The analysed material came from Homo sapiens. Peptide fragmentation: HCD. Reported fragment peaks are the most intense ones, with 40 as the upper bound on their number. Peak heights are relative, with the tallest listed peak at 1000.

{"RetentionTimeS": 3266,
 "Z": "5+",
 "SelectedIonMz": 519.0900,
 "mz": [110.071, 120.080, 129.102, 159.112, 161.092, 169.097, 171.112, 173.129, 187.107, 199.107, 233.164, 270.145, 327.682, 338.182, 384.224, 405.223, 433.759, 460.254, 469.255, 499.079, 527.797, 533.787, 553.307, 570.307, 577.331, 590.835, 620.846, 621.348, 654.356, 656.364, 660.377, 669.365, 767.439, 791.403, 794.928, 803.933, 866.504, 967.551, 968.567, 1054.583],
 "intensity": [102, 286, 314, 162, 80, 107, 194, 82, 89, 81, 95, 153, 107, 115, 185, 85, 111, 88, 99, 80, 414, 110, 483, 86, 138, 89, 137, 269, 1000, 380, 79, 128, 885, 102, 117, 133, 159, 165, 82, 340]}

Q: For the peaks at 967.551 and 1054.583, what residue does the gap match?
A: The match is serine (S): gap 87.032, residue mass 87.032.

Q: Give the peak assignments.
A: 110.07 [immonium H], 120.08 [immonium F], 159.11 [int SV-CO], 169.10 [int PA], 171.11 [a2], 187.11 [int SV], 199.11 [b2], 270.15 [b3], 327.68 [y5²⁺], 338.18 [y2], 384.22 [y6²⁺], 405.22 [int PAVH], 433.76 [y7²⁺], 527.80 [y9²⁺], 553.31 [y4], 577.33 [y10²⁺], 620.85 [y11²⁺], 654.36 [y5], 656.36 [y12²⁺], 767.44 [y6], 803.93 [b16-H2O²⁺], 866.50 [y7], 967.55 [y8], 1054.58 [y9]

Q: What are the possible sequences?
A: TPAVHASLDKFLASVSTVLTSKYR, confident

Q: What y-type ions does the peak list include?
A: y2, y4, y5, y6, y7, y8, y9, y10, y11 and y12.

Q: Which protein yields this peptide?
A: Hemoglobin subunit alpha (HBA1, P69905), residues 119 to 142.

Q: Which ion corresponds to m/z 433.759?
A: m/z 433.759 = y7²⁺; the last 7 residues (VLTSKYR), charge 2+.